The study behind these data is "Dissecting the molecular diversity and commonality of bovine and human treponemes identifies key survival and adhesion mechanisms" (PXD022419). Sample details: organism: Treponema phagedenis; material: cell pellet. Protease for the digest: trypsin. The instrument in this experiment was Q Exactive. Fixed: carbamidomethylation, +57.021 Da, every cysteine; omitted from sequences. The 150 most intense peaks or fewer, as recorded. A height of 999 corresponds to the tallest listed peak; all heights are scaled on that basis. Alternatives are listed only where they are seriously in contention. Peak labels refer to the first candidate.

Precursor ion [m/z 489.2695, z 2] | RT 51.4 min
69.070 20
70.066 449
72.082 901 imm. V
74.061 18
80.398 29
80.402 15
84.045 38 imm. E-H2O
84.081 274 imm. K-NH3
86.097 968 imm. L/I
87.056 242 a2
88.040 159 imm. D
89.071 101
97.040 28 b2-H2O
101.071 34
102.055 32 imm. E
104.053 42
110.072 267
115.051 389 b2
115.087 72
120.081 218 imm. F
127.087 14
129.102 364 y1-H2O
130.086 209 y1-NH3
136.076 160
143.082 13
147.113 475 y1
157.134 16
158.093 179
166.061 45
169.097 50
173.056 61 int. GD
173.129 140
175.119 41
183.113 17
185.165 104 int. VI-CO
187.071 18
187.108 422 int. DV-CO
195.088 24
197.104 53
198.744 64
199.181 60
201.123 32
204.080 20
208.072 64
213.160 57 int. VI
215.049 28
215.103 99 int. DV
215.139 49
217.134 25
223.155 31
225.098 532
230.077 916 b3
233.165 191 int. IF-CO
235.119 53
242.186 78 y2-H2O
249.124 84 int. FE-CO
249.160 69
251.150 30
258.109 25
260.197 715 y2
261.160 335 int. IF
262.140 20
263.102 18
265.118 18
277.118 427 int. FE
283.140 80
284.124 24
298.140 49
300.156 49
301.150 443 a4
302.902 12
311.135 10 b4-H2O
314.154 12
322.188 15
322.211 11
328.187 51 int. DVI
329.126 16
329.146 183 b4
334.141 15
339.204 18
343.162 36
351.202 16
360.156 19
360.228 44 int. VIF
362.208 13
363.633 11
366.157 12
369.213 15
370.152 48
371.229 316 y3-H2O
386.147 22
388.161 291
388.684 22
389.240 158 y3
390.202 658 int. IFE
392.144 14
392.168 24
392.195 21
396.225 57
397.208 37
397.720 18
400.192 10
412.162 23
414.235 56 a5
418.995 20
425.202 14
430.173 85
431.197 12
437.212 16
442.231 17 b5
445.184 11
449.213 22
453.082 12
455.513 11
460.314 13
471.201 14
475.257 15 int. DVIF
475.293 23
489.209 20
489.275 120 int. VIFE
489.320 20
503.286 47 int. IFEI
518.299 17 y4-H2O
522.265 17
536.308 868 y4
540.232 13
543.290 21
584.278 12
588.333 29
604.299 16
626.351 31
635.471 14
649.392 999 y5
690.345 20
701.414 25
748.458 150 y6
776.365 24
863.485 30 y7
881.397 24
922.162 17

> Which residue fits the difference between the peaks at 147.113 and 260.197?
A residue mass of 113.084, that of leucine or isoleucine (L/I), matches the observed gap of 113.084.

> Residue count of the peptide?
9 residues.

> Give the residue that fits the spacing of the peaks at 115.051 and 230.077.
The residue mass of aspartate (D) is 115.027, which matches the gap of 115.026.

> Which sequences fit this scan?
* GGDVIFEIK, 90%
* GGDVLFEIK, 5%

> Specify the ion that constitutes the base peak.
You are looking at y5 at m/z 649.392, which corresponds to the last 5 residues (IFEIK), charge 1+.

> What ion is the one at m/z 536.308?
Ion: y4. m/z: 536.308. Corresponds to the last 4 residues (FEIK), charge 1+.

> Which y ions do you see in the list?
y1, y2, y3, y4, y5, y6 and y7.